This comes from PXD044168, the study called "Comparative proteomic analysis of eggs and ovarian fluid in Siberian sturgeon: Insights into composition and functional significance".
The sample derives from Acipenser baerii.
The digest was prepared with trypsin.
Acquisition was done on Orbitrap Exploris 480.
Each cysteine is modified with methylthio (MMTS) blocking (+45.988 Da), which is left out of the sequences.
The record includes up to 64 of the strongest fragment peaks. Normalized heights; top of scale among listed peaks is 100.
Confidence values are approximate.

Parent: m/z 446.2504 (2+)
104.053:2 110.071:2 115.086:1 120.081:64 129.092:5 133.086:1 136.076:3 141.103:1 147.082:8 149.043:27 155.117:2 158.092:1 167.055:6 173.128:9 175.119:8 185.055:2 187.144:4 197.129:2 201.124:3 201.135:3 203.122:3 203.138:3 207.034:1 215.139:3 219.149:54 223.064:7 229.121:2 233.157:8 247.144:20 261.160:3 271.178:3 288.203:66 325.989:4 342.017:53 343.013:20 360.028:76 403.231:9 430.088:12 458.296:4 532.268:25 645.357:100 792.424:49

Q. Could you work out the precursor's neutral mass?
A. By the relation M = (m/z − 1.00728) × 2, M is 890.486 Da.

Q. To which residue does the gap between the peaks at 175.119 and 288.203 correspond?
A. The residue matching the gap of 113.084 is leucine or isoleucine (L/I), residue mass 113.084.

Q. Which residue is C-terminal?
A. The residue is arginine (R).

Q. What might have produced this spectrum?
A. VFLEDIR - confident

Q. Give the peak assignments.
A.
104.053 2 ?
110.071 2 ?
115.086 1 ?
120.081 64 imm(F)
129.092 5 ?
133.086 1 ?
136.076 3 ?
141.103 1 ?
147.082 8 ?
149.043 27 ?
155.117 2 ?
158.092 1 y1-NH3
167.055 6 ?
173.128 9 ?
175.119 8 y1
185.055 2 ?
187.144 4 ?
197.129 2 ?
201.124 3 ?
201.135 3 ?
203.122 3 ?
203.138 3 ?
207.034 1 ?
215.139 3 ?
219.149 54 a2
223.064 7 ?
229.121 2 ?
233.157 8 ?
247.144 20 b2
261.160 3 FL internal
271.178 3 y2-NH3
288.203 66 y2
325.989 4 ?
342.017 53 ?
343.013 20 ?
360.028 76 ?
403.231 9 y3
430.088 12 ?
458.296 4 ?
532.268 25 y4
645.357 100 y5
792.424 49 y6

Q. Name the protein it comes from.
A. 6-phosphogluconate dehydrogenase, decarboxylating (EOD39_12841, A0A444UK28, Acipenser ruthenus), residues 655 to 661; the same sequence is also encoded elsewhere (other genes: 3).

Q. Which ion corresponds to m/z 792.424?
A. mz=792.424; ion=y6; description=the last 6 residues (FLEDIR), charge 1+

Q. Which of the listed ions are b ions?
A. b2.